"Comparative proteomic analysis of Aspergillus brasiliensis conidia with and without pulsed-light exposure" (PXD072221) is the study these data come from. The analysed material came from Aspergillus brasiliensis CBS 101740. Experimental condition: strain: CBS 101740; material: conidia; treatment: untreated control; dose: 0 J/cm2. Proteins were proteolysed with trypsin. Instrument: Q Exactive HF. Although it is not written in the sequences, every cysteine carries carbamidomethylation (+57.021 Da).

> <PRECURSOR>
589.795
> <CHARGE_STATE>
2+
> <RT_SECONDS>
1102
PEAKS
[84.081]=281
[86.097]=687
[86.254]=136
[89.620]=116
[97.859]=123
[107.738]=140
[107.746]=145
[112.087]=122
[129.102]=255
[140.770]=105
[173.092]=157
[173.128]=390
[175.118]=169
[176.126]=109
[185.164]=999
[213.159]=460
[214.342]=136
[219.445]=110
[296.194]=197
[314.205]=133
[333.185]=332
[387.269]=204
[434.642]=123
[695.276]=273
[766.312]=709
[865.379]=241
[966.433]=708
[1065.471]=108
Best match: IVTVASCDGTR (prob. 0.99)
PTMs: only the fixed ones; Calculated monoisotopic mass: 1177.5761 Da; Species: Aspergillus brasiliensis; Order not shown by the fragments: I1-V2, S6-D8, G9-T10
What each peak is: a2 185.164, y7 766.312, y9 966.433, immonium L/I 86.097, b2 213.159, y3 333.185, y6 695.276, y8 865.379, b3-H2O 296.194, y1 175.118, b3 314.205, immonium R-NH3 112.087